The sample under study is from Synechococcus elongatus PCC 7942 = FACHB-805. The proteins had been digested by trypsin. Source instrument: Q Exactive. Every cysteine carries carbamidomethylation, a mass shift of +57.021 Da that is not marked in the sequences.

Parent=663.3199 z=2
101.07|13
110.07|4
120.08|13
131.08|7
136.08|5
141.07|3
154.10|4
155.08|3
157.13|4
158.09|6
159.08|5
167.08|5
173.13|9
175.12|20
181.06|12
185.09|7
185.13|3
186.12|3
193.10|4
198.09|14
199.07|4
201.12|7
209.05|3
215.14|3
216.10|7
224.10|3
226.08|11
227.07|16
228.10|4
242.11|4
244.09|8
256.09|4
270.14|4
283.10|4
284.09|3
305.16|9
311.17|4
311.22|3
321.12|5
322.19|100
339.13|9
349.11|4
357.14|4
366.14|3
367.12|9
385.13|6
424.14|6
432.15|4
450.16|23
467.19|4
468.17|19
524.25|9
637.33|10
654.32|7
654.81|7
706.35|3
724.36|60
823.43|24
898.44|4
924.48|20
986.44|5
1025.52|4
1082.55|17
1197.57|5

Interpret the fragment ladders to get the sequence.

The neutral mass is 1324.625 Da for the 2+ precursor at m/z 663.3199.

y ions: C-terminus first, starting mass water plus a proton (19.018):
y1 175.12: +156.10 = R
y2 322.19: +147.07 = F
y4 524.25: +202.06 = a gap that may be A + M, or D + S (this step gives no order)
y5 637.33: +113.08 = L/I
y6 724.36: +87.03 = S
y7 823.43: +99.07 = V
y8 924.48: +101.05 = T
y9 1025.52: +101.04 = T
y10 1082.55: +57.03 = G
y11 1197.57: +115.02 = D
From the final y ion to the whole peptide (MH+): 128.06 = Q

The steps fix QDGTTVSL{202.06}FR, where a mass stands for residues that they leave open. L is written for L/I.

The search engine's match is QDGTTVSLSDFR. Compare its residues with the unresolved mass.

202.06: SD, 202.059 by calculation
The whole peptide comes to 1324.626 Da, against 1324.625 measured.

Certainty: 0.99
Annotated peaks: 101.07: a1, 120.08: imm. F, 131.08: int GT-CO, 141.07: int GT-H2O, 158.09: y1-NH3, 159.08: int GT, 173.13: int TV-CO, 175.12: y1, 201.12: int TV, 216.10: a2, 226.08: b2-H2O, 227.07: b2-NH3, 244.09: b2, 283.10: b3-H2O, 284.09: b3-NH3, 305.16: y2-NH3, 322.19: y2, 385.13: b4-NH3, 524.25: y4, 637.33: y5, 654.32: precursor-H2O^2+, 654.81: precursor-H2O^2+ isotope, 706.35: y6-H2O, 724.36: y6, 823.43: y7, 924.48: y8, 986.44: b10-H2O, 1025.52: y9, 1082.55: y10, 1197.57: y11